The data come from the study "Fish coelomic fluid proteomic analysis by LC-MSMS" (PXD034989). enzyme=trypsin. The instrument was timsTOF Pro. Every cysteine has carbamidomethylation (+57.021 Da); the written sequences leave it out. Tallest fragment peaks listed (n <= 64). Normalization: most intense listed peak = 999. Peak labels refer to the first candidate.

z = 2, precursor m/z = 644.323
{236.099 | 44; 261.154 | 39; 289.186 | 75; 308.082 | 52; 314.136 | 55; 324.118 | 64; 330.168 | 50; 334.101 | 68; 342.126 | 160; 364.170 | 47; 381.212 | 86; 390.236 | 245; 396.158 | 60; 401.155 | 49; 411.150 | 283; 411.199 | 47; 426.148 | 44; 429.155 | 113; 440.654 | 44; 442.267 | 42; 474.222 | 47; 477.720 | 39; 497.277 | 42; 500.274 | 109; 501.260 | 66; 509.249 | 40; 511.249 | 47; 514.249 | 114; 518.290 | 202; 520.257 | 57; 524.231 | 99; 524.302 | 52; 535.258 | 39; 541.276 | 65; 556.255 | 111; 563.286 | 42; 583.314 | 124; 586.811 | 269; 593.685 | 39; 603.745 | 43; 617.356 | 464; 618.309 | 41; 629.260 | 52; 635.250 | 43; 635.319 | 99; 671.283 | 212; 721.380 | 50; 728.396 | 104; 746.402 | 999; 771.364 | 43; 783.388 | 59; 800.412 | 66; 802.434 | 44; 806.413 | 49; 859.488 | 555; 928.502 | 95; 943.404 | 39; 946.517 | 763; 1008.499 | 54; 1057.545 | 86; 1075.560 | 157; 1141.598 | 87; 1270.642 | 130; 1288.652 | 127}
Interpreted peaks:
y3 +AAK 289.186
y4 +T 390.236
y5 +Q 518.290
y6 +V 617.356
y7 +E 746.402
y8 +L 859.488
y9 +S 946.517
y10 +E 1075.560
y11^2 +P 586.811
b3 +DPE 342.126
b4 +S 429.155
b6 +LE 671.283
y5-18 500.274
y5-17 501.260
y7-18 728.396
y9-18 928.502
y10-18 1057.545
b3-18 324.118
b4-18 411.150
b5-18 524.231
a3 314.136
prec-18^2 635.319
internal ESL 330.168
Ranking: {"DPESLEVQTAAK": 0.99}
Modifications: none
Bonds covered: 9 of 11
Residues the ladder does not order: A10-K12